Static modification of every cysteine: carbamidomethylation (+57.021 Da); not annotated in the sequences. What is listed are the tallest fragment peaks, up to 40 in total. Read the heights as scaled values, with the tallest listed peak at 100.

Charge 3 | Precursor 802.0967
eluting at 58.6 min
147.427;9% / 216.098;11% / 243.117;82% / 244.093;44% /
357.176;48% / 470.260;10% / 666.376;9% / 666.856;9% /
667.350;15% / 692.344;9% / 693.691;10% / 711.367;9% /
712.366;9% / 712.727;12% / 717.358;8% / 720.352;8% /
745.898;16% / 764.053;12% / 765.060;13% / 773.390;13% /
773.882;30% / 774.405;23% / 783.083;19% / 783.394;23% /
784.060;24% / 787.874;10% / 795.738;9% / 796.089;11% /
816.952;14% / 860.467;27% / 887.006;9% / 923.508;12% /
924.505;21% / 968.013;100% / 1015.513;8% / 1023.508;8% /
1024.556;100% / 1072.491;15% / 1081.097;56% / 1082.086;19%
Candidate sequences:
1. NEILSQSAVQVLVGAAESFGEKK: 0.90
Modifications: none; Theoretical neutral mass: 2403.2646 Da; Stretches of unproven order: N1-E2, A8-V13, G14-K23
Fragment assignments: [(1023.508, "y10"), (816.952, "y16++"), (860.467, "y17++"), (924.505, "y18++"), (968.013, "y19++"), (1024.556, "y20++"), (1081.097, "y21++"), (244.093, "b2"), (357.176, "b3"), (470.260, "b4"), (216.098, "a2"), (796.089, "precursor-H2O+++")]

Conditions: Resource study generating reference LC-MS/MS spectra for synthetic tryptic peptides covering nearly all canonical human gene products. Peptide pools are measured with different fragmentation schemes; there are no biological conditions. The data were collected using HCD fragmentation. These are synthetic peptides, not a digest.